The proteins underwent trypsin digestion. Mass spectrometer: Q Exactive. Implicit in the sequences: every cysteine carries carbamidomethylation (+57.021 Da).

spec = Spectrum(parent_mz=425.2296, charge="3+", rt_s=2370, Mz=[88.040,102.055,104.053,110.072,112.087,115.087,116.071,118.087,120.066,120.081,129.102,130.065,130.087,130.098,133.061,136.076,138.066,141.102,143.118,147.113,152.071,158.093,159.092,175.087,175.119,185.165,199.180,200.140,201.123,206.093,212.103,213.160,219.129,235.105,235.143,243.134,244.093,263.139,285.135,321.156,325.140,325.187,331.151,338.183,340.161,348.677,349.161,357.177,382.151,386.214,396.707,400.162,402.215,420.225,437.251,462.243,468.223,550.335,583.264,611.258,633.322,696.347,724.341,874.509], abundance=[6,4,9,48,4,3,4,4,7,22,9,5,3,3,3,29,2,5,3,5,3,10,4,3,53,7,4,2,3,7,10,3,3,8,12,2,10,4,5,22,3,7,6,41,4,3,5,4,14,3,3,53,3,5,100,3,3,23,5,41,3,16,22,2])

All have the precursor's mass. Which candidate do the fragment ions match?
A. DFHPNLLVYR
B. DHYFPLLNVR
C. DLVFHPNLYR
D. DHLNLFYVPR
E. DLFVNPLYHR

Answer A: DFHPNLLVYR.

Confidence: 0.99
Matched peaks: 437.251 (y3); 175.119 (y1); 400.162 (b3); 110.072 (imm(H)); 338.183 (y2); 611.258 (b5); 136.076 (imm(Y)); 550.335 (y4); 724.341 (b6); 321.156 (y2-17); 120.081 (imm(F)); 696.347 (a6); 382.151 (b3-18); 235.143 (int VY-28); 212.103 (int PN); 158.093 (y1-17); 235.105 (a2); 325.187 (int PNL); 185.165 (int LV-28); 88.040 (a1); 583.264 (a5); 420.225 (y3-17); 285.135 (int FH); 349.161 (int HPN); 112.087 (imm(R-17)); 263.139 (int VY); 219.129 (y3(2+)); 462.243 (int HPNL); 213.160 (int LV); 874.509 (y7)